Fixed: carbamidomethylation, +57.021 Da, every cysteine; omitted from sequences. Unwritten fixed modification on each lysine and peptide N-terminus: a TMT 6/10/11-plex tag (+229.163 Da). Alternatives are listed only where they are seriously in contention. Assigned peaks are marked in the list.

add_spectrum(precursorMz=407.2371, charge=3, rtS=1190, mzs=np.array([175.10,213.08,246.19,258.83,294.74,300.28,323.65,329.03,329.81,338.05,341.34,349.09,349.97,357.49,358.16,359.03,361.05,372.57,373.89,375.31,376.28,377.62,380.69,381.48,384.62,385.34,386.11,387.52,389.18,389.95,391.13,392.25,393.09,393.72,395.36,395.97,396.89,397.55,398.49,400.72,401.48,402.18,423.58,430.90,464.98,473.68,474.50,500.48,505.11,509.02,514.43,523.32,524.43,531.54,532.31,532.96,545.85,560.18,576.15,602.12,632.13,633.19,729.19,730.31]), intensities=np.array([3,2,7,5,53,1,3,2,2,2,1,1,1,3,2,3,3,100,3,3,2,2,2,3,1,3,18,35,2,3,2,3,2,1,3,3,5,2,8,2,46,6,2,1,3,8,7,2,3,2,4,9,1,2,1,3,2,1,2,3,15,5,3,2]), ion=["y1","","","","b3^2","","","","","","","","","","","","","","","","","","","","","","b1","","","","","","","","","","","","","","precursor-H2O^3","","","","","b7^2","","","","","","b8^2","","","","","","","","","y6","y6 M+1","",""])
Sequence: RSDSAISVR [good, 95%]
Modified residues: only the fixed ones
Molecular formula: C47[13C]4H91N16[15N]O17
Bond coverage: 4 of 8
Observed mass: 1218.689 Da

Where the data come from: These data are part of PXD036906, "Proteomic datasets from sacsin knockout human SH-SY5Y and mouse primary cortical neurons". The biological source of the sample is Mus musculus. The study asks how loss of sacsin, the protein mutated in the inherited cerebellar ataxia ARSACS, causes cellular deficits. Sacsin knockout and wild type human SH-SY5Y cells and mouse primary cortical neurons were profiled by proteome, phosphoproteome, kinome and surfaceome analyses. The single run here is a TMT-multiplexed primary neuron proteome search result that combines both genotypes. Cleavage enzyme: trypsin. Fragmentation type: CID. Fragment tolerance: 0.5 m/z.